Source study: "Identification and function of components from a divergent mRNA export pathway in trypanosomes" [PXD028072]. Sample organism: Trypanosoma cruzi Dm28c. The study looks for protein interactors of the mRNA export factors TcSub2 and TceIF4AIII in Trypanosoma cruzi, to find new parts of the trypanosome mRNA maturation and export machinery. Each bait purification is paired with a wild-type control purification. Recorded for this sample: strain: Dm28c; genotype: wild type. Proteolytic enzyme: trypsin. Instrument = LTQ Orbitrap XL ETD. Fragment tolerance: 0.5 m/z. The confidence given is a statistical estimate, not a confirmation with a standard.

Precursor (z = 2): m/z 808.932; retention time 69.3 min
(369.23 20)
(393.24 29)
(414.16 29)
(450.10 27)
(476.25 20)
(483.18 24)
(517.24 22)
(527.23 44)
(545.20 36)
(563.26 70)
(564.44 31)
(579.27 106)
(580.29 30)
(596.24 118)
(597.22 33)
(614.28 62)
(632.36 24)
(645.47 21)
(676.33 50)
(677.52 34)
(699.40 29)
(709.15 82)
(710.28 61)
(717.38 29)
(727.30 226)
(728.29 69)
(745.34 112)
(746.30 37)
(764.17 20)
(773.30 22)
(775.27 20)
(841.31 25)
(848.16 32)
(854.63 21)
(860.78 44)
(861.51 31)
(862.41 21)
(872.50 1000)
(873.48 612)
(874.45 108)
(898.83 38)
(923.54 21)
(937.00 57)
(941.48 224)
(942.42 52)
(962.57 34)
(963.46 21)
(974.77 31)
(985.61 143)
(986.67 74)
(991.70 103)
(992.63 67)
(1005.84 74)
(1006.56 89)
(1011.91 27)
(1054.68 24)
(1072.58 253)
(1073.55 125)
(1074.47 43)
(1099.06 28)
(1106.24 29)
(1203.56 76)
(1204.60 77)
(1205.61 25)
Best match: GGLGEMSIPVLSDLTK (confident)
Modified residues: none
Chemical formula: C70H121N17O24S
Explained intensity: 67%
Protein match: thioredoxin-dependent peroxiredoxin (TCDM_10705, V5ALW5)
Taxon: Trypanosoma cruzi
Precursor neutral mass: 1615.849 Da
Order not fixed by the main ion series: G1-E5, P9-V10, D13-K16
Peak identities:
b(5)	414.16
y(4)	476.25
a(6)	517.24
b(6)-H2O	527.23
b(6)	545.20
y(5)	563.26
y(5) M+1	564.44
b(7)-H2O	614.28
b(7)	632.36
y(6)	676.33
a(8)	717.38
b(8)-H2O	727.30
b(8)-H2O M+1	728.29
b(8)	745.34
b(8) M+1	746.30
y(8)	872.50
y(8) M+1	873.48
b(10)-H2O	923.54
b(10)	941.48
b(10) M+1	942.42
y(9)	985.61
y(9) M+1	986.67
y(10)	1072.58
y(10) M+1	1073.55
y(11)	1203.56